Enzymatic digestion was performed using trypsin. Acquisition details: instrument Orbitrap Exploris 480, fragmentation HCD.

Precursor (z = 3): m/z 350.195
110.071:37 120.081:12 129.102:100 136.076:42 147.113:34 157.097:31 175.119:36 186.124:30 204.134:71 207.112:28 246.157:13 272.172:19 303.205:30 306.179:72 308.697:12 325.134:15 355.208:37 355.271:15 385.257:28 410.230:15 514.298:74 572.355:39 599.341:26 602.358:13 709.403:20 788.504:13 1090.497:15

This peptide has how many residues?
The peptide is 9 residues long.

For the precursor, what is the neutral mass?
(m/z − 1.00728) × 3 = 1047.563 Da.

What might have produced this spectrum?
{"KLIDEM[Oxidation]VGK": "high, 99%"}

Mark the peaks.
147.11 -> y1, 204.13 -> y2, 303.21 -> y3, 355.27 -> b3, 599.34 -> b5, 129.10 -> y1-H2O, 186.12 -> y2-H2O

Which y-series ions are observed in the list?
y1, y2 and y3.

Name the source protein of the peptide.
Protein XRP2 (Rp2, Q9EPK2), residues 249 to 257.

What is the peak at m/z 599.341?
The signal at m/z 599.341 is annotated b5: the first 5 residues (KLIDE), charge 1+.

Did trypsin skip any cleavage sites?
The number of missed sites is 1: after K1.